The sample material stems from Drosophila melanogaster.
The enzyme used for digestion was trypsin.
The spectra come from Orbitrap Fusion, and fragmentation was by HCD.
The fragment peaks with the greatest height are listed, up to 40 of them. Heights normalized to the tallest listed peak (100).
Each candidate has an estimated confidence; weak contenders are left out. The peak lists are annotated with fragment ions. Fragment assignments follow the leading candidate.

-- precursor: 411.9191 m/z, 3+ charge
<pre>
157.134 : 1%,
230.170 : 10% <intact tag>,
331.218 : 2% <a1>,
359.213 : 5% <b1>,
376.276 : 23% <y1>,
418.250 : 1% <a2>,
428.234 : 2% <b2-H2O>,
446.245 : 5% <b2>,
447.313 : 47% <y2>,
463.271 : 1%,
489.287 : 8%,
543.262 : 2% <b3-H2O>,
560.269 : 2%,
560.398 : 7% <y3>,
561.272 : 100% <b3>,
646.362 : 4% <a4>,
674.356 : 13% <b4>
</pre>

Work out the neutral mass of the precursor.
With 1.00728 as the proton mass, (m/z − 1.00728) × 3 = 1232.735 Da.

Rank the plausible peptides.
[TMT6plex]-ESDILAK[TMT6plex]
Confidence in the match: firm

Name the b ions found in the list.
b1, b2, b3 and b4.